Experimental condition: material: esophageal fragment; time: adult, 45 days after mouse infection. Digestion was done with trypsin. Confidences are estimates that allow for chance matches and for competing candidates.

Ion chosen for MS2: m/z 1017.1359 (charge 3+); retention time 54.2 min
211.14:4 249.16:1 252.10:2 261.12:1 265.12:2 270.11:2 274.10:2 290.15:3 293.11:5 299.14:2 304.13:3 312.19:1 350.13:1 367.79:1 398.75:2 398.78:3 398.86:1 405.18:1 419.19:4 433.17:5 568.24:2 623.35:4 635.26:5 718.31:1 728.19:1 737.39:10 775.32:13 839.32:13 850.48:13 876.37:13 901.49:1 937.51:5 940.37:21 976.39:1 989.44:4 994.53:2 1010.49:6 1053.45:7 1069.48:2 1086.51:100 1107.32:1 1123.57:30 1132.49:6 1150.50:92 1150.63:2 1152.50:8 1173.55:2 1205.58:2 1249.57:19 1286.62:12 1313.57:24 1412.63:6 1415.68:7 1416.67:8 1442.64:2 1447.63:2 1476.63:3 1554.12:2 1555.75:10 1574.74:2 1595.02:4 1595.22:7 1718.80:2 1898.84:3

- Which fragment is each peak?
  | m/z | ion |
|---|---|
| 261.12 | internal YP |
| 265.12 | internal TY |
| 274.10 | internal SGE |
| 290.15 | y(2) |
| 293.11 | internal EY |
| 312.19 | internal PLT |
| 350.13 | internal GEY |
| 419.19 | y(3) |
| 623.35 | b(6) |
| 635.26 | y(5) |
| 737.39 | b(7) |
| 775.32 | y(7)-CH4SO |
| 839.32 | y(7) |
| 850.48 | b(8) |
| 876.37 | y(8)-CH4SO |
| 937.51 | b(9) |
| 940.37 | y(8) |
| 994.53 | b(10) |
| 1053.45 | y(9) |
| 1086.51 | y(10)-CH4SO |
| 1123.57 | b(11) |
| 1132.49 | y(10)-H2O |
| 1150.50 | y(10) |
| 1249.57 | y(11)-CH4SO |
| 1286.62 | b(12) |
| 1313.57 | y(11) |
| 1412.63 | y(12)-CH4SO |
| 1415.68 | b(13) |
| 1416.67 | b(13) isotope |
| 1476.63 | y(12) |
| 1555.75 | b(15)-H2O |
| 1718.80 | b(16)-H2O |

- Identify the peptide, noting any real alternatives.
  ISTALHNLSGEYEGTYYPLTGM(+15.99)SEEDR
Confidence: 0.90

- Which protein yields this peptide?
  Taurocyamine kinase (Smp_194770, P16641), residues 179 to 205; number of other genes with the same peptide: 1.

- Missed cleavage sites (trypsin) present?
  It has none.

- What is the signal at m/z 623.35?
  m/z: 623.35 | Ion: b(6) | Description: the first 6 residues (ISTALH), charge 1+

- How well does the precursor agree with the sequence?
  m/z (calc) = 1017.1292; error = +6.6 ppm.